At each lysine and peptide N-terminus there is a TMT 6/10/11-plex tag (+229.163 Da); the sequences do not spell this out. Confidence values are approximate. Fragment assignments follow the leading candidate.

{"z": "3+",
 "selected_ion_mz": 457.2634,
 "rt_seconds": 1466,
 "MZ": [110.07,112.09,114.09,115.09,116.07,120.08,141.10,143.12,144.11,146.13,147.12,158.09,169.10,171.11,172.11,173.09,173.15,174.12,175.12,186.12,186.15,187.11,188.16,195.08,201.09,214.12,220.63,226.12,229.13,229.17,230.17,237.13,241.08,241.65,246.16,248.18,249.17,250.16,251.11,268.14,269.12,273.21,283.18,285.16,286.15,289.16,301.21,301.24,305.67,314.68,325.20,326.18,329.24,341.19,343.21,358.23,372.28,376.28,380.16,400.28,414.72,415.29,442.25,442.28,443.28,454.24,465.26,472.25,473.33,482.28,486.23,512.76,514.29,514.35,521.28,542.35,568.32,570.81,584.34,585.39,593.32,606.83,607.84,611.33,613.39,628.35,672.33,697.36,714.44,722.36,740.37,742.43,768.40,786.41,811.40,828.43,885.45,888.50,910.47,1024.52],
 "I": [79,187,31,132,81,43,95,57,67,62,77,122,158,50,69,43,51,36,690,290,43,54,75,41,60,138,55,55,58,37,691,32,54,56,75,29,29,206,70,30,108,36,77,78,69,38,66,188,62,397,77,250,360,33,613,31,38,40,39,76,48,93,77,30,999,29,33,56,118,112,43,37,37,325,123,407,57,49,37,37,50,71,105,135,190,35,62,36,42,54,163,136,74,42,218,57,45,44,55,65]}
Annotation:
175.12 → y1 +R
246.16 → y2 +A
343.21 → y3 +P
172.11 → y3++
250.16 → y4++ +R
628.35 → y5 +E
314.68 → y5++
828.43 → y7 +AE
414.72 → y7++
521.28 → y9++ +NV
329.24 → b1 +V
443.28 → b2 +N
542.35 → b3 +V
613.39 → b4 +A
742.43 → b5 +E
514.29 → b7++ +ER
158.09 → y1-NH3
229.13 → y2-NH3
325.20 → y3-H2O
326.18 → y3-NH3
482.28 → y4-NH3
241.65 → y4-NH3++
611.33 → y5-NH3
305.67 → y5-H2O++
740.37 → y6-NH3
811.40 → y7-NH3
910.47 → y8-NH3
1024.52 → y9-NH3
512.76 → y9-NH3++
301.24 → a1
415.29 → a2
514.35 → a3
585.39 → a4
714.44 → a5
141.10 → int. PA-CO
143.12 → int. VA-CO
169.10 → int. PA
171.11 → int. VA
173.09 → int. AE-CO
186.12 → int. NV-CO
201.09 → int. AE
214.12 → int. NV
268.14 → int. ER-H2O
285.16 → int. NVA
286.15 → int. ER
454.24 → int. ERPA
486.23 → int. AEER
112.09 → imm. R-NH3
230.17 → tag ion
ID: VNVAEERPAR, probability 99%
Formula: C55[13C]4H101N18[15N]O18
Calculated mass: 1368.7677 Da
Matched intensity: 75%
Bond coverage: 9 of 9
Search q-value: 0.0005
Taxon: Pisum sativum
Measured neutral mass: 1368.768 Da

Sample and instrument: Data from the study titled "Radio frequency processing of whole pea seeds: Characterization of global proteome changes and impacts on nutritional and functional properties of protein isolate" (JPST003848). The material is from Lathyrus oleraceus subsp. oleraceus. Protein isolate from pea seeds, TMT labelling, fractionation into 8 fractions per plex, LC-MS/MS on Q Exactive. Sample details: material: seed protein isolate. The digestion used trypsin. Peptides were fragmented with HCD and the spectra were recorded on Q Exactive.